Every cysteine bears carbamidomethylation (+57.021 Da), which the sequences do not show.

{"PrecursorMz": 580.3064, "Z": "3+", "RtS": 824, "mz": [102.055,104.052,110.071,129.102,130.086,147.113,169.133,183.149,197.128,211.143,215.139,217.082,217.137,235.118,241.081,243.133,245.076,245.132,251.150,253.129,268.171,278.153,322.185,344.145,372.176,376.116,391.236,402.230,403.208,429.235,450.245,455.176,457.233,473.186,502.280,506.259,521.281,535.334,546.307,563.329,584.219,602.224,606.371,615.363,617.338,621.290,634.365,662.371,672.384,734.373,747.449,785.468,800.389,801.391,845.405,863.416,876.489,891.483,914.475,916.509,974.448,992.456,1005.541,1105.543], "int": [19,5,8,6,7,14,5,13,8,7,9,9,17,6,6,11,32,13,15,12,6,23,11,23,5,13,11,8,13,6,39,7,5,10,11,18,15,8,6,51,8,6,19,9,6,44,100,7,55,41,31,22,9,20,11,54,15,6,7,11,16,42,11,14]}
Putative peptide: LHAQLALEELDDIMK (prob. 99%)
Chemical formula: C76H127N19O25S; Precursor error: +0.1 ppm; Residues whose order the peaks leave open: L1-H2
Marked peaks: 634.365 is b6, 863.416 is y7, 563.329 is b5, 621.290 is y5, 992.456 is y8, 734.373 is y6, 450.245 is b4, 747.449 is b7, 344.145 is internal LDD, 278.153 is y2, 606.371 is a6, 102.055 is immonium E, 506.259 is y4, 217.137 is internal IM-28, 974.448 is y8-18, 251.150 is b2, 876.489 is b8, 1105.543 is y9, 147.113 is y1, 245.132 is internal IM, 1005.541 is b9, 391.236 is y3, 845.405 is y7-18, 322.185 is b3, 243.133 is internal LE, 473.186 is internal ELDD, 215.139 is internal LE-28, 110.071 is immonium H, 535.334 is a5, 130.086 is y1-17, 129.102 is y1-18, 546.307 is b5-17, 104.052 is immonium M, 372.176 is internal LEE

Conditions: The peptides result from digestion with trypsin. Acquired on Orbitrap Fusion Lumos.